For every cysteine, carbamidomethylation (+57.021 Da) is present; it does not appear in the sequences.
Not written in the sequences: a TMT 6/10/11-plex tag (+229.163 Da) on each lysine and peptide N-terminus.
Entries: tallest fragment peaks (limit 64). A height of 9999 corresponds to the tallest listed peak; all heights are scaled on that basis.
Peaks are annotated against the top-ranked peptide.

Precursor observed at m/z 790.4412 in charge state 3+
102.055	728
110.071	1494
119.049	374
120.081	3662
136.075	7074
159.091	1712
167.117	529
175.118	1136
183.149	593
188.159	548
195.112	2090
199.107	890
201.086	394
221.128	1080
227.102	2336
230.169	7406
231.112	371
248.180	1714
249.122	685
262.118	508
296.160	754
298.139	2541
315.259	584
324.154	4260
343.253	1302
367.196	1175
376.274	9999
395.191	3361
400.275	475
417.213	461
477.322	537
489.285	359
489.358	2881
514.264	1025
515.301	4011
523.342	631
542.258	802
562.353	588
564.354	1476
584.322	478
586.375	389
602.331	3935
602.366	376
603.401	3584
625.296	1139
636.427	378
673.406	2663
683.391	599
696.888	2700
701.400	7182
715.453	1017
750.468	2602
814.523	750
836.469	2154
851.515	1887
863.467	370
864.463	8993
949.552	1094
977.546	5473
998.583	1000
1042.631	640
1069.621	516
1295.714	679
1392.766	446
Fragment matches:
376.27  y1
864.46  b6
230.17  intact tag
701.40  b5
136.08  Y immonium
977.55  b7
324.15  int PPE
515.30  b3
602.33  b4
120.08  F immonium
603.40  y3
395.19  int PPEA
489.36  y2
696.89  y10^2
673.41  a5
750.47  y4
298.14  int PEA
227.10  int PE
836.47  a6
195.11  int PP
851.52  y5
343.25  b1
949.55  a7
221.13  int FT-CO
998.58  y6
199.11  int PE-CO
542.26  int PPEAF
102.06  E immonium
249.12  int FT
1295.71  y9
683.39  b5-H2O
315.26  a1
167.12  int PP-CO
1069.62  y7
262.12  int FN
584.32  b4-H2O
400.28  b2
1392.77  y10
201.09  int EA
586.38  y3-NH3
231.11  int FT-H2O
Top candidate: LGDSVYLPPEAFTFNIK (0.99)
Explained intensity: 84%
Protein match: DNA (cytosine-5)-methyltransferase 1 (Dnmt1, P13864)
Residues whose order the peaks leave open: P9-E10

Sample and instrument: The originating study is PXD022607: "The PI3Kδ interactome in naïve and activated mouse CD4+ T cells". Species: Mus musculus. Sample details: material: CD4+ T cell blasts; extract: streptavidin affinity purification; mixed: p110δ-AviTag vs control pull-down, unstimulated vs TCR-stimulated. The proteins had been digested by trypsin. Recorded with HCD fragmentation (instrument: Q Exactive Plus).